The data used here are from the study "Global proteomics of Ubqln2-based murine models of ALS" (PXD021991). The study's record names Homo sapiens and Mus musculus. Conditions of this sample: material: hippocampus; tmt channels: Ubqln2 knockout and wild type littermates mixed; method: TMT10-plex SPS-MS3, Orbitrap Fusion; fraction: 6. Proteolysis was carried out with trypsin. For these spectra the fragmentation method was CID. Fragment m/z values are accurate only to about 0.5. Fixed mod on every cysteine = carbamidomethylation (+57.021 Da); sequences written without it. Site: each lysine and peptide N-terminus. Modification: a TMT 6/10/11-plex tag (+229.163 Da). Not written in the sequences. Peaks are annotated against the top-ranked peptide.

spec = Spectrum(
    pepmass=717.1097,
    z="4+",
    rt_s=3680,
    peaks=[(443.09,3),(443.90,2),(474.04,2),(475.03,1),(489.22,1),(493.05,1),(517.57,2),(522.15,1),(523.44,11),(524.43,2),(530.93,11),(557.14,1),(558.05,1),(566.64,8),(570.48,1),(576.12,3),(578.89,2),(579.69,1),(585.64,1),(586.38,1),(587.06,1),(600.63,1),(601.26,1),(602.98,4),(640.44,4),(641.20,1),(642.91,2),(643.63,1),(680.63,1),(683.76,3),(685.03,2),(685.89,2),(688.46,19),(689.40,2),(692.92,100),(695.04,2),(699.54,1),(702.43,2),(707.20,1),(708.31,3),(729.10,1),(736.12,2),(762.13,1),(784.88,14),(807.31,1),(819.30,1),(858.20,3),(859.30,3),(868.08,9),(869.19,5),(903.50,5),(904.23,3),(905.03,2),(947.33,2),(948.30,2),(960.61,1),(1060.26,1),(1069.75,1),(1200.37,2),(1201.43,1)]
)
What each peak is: 784.88 [y(13)++] | 523.44 [y(13)+++] | 903.50 [y(15)++ +AS[Phospho]] | 602.98 [y(15)+++] | 640.44 [y(16)+++ +L] | 947.33 [b(8)+] | 530.93 [b(9)++ +L] | 566.64 [b(10)++ +A] | 868.08 [y(14)++ or b(16)-H2O++] | 692.92 [precursor-H3PO4++++] | 948.30 [b(8)+ 13C]
Rank 1: ASSATDGQLAS[Phospho]PGENGEVRPGQAK
Probability correct: 98%
Modifications: phosphorylation on S11
Formula: C110[13C]8H196N33[15N]2O45P
Calculated monoisotopic mass: 2864.4071 Da
Intensity explained: 62%
Organism: Mus musculus
Measured neutral mass: 2864.410 Da
Order not fixed by the main ion series: A1-Q8, P12-K24